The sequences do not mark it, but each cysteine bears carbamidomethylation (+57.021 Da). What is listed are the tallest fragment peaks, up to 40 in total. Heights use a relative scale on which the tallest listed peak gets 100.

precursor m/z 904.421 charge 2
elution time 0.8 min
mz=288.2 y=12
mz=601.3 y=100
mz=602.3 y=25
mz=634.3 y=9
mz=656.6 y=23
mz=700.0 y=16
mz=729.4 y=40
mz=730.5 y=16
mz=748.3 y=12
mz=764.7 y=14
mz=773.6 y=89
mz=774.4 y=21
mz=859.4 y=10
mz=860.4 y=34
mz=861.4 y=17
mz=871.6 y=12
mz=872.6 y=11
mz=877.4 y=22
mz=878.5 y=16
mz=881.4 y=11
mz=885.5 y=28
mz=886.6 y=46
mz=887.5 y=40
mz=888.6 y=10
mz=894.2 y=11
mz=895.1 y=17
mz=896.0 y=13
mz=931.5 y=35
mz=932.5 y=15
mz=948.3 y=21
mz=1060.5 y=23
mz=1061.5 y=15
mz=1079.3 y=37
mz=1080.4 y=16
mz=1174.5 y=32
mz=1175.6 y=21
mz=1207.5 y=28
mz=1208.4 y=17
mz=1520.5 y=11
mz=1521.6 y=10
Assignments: 288.2 [y2]; 601.3 [y5]; 729.4 [y6]; 860.4 [y7]; 931.5 [y8]; 1060.5 [y9]; 1174.5 [y10]; 656.6 [y11 2+]; 700.0 [y12 2+]; 773.6 [y13 2+]; 634.3 [b5]; 748.3 [b6]; 877.4 [b7]; 948.3 [b8]; 1079.3 [b9]; 1207.5 [b10]; 1520.5 [b13]; 602.3 [y5 isotope]; 730.5 [y6 isotope]; 861.4 [y7 isotope]; 878.5 [b7 isotope]; 932.5 [y8 isotope]; 1061.5 [y9 isotope]; 1080.4 [b9 isotope]; 1175.6 [y10 isotope]; 1208.4 [b10 isotope]; 1521.6 [b13 isotope]
Putative IDs:
1. FDFSHNEAMKPSEIR - 99%
Molecular formula: C79H118N22O25S | Calculated monoisotopic mass: 1806.8359 Da | Explained intensity: 74% | Bond coverage: 10 of 14 | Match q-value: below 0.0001 | Measured neutral mass: 1806.827 Da | Order not shown by the fragments: F1-D2, P11-E13, I14-R15

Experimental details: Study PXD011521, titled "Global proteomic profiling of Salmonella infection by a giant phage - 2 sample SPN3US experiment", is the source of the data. The proteins had been digested by trypsin. Source instrument: LTQ Orbitrap Velos. Expect fragment mass errors of up to 0.5 m/z.